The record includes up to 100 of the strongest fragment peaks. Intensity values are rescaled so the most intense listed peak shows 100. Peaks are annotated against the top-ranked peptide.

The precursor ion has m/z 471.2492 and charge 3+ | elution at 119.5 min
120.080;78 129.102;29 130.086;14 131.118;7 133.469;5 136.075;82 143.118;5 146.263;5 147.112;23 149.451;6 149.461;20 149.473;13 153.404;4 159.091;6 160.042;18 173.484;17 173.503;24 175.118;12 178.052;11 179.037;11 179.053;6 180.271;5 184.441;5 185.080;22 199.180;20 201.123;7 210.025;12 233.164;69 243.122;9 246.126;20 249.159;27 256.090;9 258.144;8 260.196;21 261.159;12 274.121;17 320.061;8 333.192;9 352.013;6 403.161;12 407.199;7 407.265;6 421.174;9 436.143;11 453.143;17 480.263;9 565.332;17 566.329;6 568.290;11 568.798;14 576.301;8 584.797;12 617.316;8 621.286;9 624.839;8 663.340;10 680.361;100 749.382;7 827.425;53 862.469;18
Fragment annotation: 129.102 = y1-H2O, 130.086 = y1-NH3, 136.075 = imm Y, 147.112 = y1, 249.159 = a2, 258.144 = y2-H2O, 407.199 = y3, 568.290 = y9 2+, 568.798 = b9 2+, 621.286 = y5, 624.839 = y10 2+, 749.382 = y6, 862.469 = y7
First choice: YLC[+57.0215]ILKDVMEK, confident
Mods: carbamidomethylation on C3; Calculated monoisotopic mass: 1410.7251 Da; Error: +0.5 ppm; Intensity explained: 25%; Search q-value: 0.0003; Protein match: Quinone oxidoreductase-like protein 1 (Cryzl1, Q921W4); Protein positions: 299-309; Precursor neutral mass: 1410.726 Da

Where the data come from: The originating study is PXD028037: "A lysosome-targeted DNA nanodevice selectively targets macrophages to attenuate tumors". Species sampled: Mus musculus. The proteins had been digested by trypsin. MS2 spectra: HCD, acquired on Orbitrap Fusion Lumos.